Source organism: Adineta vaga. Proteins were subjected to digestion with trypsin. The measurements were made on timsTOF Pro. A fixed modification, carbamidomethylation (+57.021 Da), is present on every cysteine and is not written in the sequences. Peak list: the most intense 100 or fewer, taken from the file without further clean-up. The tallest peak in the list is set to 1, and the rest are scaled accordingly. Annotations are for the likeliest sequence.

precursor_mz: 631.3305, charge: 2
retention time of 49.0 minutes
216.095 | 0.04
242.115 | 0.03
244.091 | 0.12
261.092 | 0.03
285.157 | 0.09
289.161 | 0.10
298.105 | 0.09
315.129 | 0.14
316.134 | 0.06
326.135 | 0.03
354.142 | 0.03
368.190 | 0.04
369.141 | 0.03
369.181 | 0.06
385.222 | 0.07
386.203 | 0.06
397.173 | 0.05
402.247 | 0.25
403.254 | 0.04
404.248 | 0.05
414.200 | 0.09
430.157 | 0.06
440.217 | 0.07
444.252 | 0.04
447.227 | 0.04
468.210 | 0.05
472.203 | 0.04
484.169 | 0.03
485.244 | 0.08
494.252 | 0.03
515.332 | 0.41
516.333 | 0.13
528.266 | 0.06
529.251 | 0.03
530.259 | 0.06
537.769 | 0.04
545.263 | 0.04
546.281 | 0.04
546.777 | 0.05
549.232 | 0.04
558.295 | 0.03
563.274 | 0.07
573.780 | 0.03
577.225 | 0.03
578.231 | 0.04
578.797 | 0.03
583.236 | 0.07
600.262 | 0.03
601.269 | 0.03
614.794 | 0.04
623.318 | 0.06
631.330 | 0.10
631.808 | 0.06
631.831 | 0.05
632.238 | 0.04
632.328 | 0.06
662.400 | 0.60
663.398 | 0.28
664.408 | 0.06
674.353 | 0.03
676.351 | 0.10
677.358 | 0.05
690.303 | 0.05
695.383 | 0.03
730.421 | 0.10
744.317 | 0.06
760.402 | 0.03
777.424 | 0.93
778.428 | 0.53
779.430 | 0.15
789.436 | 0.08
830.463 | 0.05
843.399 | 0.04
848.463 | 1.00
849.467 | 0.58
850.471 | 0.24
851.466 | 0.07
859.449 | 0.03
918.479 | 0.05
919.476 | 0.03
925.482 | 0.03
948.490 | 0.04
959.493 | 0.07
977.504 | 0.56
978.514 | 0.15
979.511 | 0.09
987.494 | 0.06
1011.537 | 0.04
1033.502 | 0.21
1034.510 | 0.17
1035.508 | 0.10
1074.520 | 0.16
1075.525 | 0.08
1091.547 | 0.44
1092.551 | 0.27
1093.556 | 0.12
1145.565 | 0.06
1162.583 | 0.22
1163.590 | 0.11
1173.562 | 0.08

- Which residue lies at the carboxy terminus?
  Arginine, R.

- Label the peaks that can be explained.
  y2 289.161, y3 402.247, y4 515.332, y5 662.400, y6 777.424, y7 848.463, y8 977.504, y9 1091.547, y9^2 546.281, y10 1162.583, b3 285.157, b4 414.200, b5 485.244, b6 600.262, y3-NH3 385.222, y6-NH3 760.402, y7-H2O 830.463, y8-H2O 959.493, y9-NH3 1074.520, y9-NH3^2 537.769, y10-NH3 1145.565, b4-NH3 397.173, b5-NH3 468.210, b6-NH3 583.236, b8-NH3 843.399, a4 386.203, parent^2 631.330, internal NE 244.091, internal ANE 315.129, internal NEAD 430.157, internal ADFI 447.227, internal ANE iso1 316.134, y3 iso1 403.254, y4 iso1 516.333, parent^2 iso1 631.831, parent^2 iso2 632.328, y5 iso1 663.398, y5 iso2 664.408, y6 iso1 778.428, y6 iso2 779.430, y7 iso1 849.467, y7 iso2 850.471, y8 iso1 978.514, y8 iso2 979.511, y9-NH3 iso1 1075.525, y9 iso1 1092.551, y9 iso2 1093.556, y10 iso1 1163.590

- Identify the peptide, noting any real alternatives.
  VANEADFILNR (0.99)

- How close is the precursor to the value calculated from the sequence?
  The expected m/z is 631.3304, making the error +0.2 ppm.